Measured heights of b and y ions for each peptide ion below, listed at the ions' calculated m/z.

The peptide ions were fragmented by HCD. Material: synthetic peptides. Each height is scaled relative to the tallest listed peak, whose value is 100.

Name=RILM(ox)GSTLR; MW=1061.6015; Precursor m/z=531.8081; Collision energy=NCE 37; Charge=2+
m/z        abundance  ion
--------------------------------
175.119    100        y1
265.660    1          b4++
270.192    5          b2
288.203    9          y2
337.686    1          b6++
383.277    6          b3
389.251    4          y3
397.215    4          y7++
476.283    5          y4
530.312    2          b4
533.304    20         y5
587.333    7          b5
674.365    5          b6
680.340    3          y6
775.413    15         b7
793.424    5          y7
888.497    7          b8
906.508    6          y8
$$$$

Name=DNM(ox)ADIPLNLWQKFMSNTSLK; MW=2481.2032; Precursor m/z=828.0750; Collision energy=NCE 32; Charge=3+
m/z        abundance  ion
--------------------------------
147.113    13         y1
230.077    24         b2
260.197    11         y2
347.229    3          y3
377.113    32         b3
448.150    6          b4
448.277    4          y4
528.281    4          y9++
562.320    5          y5
563.177    9          b5
649.352    9          y6
685.350    3          y11++
780.392    11         y7
798.914    9          y13++
855.456    8          y14++
903.982    100        y15++
927.460    18         y8
960.524    15         y16++
1018.038   17         y17++
1053.556   17         y18++
1055.555   14         y9
1183.614   15         y10
1369.693   14         y11
1482.777   5          y12
$$$$

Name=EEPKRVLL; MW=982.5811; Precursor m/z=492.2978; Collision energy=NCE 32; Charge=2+
m/z        abundance  ion
--------------------------------
132.102    6          y1
245.186    4          y2
259.092    13         b2
363.255    100        y6++
370.208    1          b6++
426.751    10         b7++
427.777    1          y7++
500.355    12         y4
628.450    15         y5
725.503    89         y6
739.410    2          b6
852.494    2          b7
$$$$

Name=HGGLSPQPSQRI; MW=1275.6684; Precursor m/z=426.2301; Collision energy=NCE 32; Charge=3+
m/z        abundance  ion
--------------------------------
132.102    1          y1
195.088    12         b2
252.109    9          b3
288.203    1          y2
300.677    8          y5++
365.193    14         b4
416.262    3          y3
452.225    67         b5
503.294    15         y4
549.278    3          b6
600.346    100        y5
677.337    3          b7
728.405    2          y6
$$$$

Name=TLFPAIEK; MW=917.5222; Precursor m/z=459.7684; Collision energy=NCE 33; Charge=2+
m/z        abundance  ion
--------------------------------
147.113    13         y1
215.139    64         b2
276.155    19         y2
279.168    19         y5++
352.703    6          y6++
362.207    1          b3
389.239    23         y3
530.297    5          b5
557.329    100        y5
704.398    85         y6
817.482    3          y7
$$$$

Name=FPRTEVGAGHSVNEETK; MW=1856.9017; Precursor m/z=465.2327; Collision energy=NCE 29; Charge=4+
m/z        abundance  ion
--------------------------------
147.113    7          y1
248.160    13         y2
316.164    7          b5++
351.514    1          b10+++
365.698    2          b6++
377.203    2          y3
472.228    5          y8++
500.738    5          y9++
502.277    3          b4
506.246    1          y4
536.257    4          y10++
538.601    7          y15+++
564.768    36         y11++
570.283    2          b11++
570.952    100        y16+++
614.302    7          y12++
620.289    8          y5
631.320    18         b5
676.839    4          b13++
719.357    5          y6
730.388    2          b6
741.360    4          b14++
787.410    1          b7
806.389    16         y7
807.398    4          y15++
943.448    2          y8
1000.469   1          y9
$$$$

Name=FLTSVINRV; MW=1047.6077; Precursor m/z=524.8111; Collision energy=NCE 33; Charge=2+
m/z        abundance  ion
--------------------------------
261.160    39         b2
274.187    2          y2
300.695    1          y5++
362.207    7          b3
388.230    14         y3
466.272    2          b8++
501.314    48         y4
600.383    24         y5
687.415    41         y6
788.462    100        y7
901.547    7          y8
$$$$

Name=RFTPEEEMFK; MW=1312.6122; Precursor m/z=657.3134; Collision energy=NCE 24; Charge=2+
m/z        abundance  ion
--------------------------------
147.113    58         y1
294.181    67         y2
405.224    13         b3
425.222    34         y3
445.206    19         b7++
510.726    7          b8++
554.264    24         y4
584.261    4          b9++
631.320    26         b5
683.307    15         y5
760.362    37         b6
889.405    87         b7
909.402    17         y7
1010.450   4          y8
1020.445   100        b8
1157.518   3          y9
1167.514   73         b9
$$$$

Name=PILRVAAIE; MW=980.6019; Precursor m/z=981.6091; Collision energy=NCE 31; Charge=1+
m/z        abundance  ion
--------------------------------
211.144    23         b2
324.228    14         b3
480.329    57         b4
579.398    10         b5
650.435    10         b6
658.388    9          y6
721.472    38         b7
834.556    100        b8
$$$$

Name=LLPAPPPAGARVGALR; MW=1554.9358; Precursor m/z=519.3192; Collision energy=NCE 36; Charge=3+
m/z        abundance  ion
--------------------------------
175.119    10         y1
227.175    5          b2
400.248    2          y8++
435.767    3          y9++
484.293    48         y10++
515.330    1          y5
532.820    69         y11++
581.346    100        y12++
616.865    21         y13++
665.391    24         y14++
967.580    4          y10
1064.632   4          y11
$$$$

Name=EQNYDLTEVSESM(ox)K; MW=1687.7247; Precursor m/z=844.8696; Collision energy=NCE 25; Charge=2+
m/z        abundance  ion
--------------------------------
147.113    5          y1
258.108    39         b2
294.148    8          y2
372.151    22         b3
381.180    28         y3
510.223    19         y4
535.215    12         b4
597.255    97         y5
650.242    7          b5
659.298    3          y11++
696.323    47         y6
716.319    6          y12++
763.326    10         b6
780.348    4          y13++
825.366    55         y7
864.373    5          b7
926.414    100        y8
993.416    4          b8
1039.498   45         y9
1092.484   8          b9
1154.525   92         y10
1179.516   1          b10
1317.588   30         y11
1431.631   45         y12
$$$$